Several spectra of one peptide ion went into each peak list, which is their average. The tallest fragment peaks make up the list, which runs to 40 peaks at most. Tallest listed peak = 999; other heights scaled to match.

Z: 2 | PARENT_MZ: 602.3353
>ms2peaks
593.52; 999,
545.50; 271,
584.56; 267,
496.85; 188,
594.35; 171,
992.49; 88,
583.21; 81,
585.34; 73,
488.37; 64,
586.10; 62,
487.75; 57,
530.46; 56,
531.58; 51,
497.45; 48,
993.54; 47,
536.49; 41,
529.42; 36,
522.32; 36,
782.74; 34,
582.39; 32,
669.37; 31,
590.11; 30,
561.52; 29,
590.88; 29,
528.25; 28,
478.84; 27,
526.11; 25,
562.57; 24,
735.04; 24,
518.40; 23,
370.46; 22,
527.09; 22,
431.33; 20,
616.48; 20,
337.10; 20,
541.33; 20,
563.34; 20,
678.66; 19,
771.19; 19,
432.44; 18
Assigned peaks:
y4	522.32
y5	669.37
y8	992.49
y8 2+	496.85
y9 2+	545.50
b5-NH3	518.40
p-H2O 2+	593.52
y8 isotope	993.54
Best hit: NPPLLFHHTK
Estimated confidence: near certain, 99%
Modifications: none; Theoretical neutral mass: 1202.6560 Da; Intensity explained: 53%; Backbone bonds with an ion: 4 of 9

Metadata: Organism: Plasmodium falciparum. Peptides were fragmented with CID. Fragment tolerance: 0.5 m/z.